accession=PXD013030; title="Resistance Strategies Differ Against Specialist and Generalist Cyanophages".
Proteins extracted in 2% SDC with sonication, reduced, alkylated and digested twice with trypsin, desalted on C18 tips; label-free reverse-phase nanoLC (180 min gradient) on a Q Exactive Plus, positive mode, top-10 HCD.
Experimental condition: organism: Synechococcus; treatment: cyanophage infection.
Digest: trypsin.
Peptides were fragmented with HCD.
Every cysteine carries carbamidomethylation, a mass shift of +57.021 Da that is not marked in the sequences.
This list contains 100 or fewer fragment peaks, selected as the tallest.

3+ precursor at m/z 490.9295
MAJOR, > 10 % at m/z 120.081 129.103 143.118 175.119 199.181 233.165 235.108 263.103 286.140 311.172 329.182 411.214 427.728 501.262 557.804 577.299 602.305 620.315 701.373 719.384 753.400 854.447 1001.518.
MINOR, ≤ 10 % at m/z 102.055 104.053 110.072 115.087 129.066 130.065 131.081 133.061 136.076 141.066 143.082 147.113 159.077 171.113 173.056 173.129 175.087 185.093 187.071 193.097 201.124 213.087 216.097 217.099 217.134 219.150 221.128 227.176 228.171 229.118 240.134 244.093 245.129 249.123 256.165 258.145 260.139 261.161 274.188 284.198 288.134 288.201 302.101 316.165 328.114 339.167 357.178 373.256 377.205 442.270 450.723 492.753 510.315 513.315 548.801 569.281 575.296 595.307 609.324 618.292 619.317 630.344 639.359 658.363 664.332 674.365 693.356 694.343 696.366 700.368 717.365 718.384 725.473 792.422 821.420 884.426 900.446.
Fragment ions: [(175.119, "y1 +R"), (274.188, "y2 +V"), (373.256, "y3 +V"), (510.315, "y4 +H"), (639.359, "y5 +E"), (753.400, "y6 +N"), (377.205, "y6 2+"), (854.447, "y7 +T"), (427.728, "y7 2+"), (1001.518, "y8 +F"), (501.262, "y8 2+"), (557.804, "y9 2+ +I"), (700.368, "y12 2+ +N[Deamidated]GL"), (187.071, "b2 +AN[Deamidated]"), (244.093, "b3 +G"), (357.178, "b4 +L"), (718.384, "b7 +IFT"), (492.753, "y8-NH3 2+"), (548.801, "y9-H2O 2+"), (339.167, "b4-H2O"), (159.077, "a2"), (216.097, "a3"), (329.182, "a4"), (284.198, "int(GLI)"), (286.140, "int(N[Deamidated]GL)"), (102.055, "imm(E)"), (110.072, "imm(H)"), (120.081, "imm(F)")]
Peptide: AN[Deamidated]GLIFTNEHVVR
Conf.: 0.98
Mods: deamidation on N2; Theoretical neutral mass: 1469.7627 Da; Mass error: +2.7 ppm; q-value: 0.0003; Residues the ladder does not order: none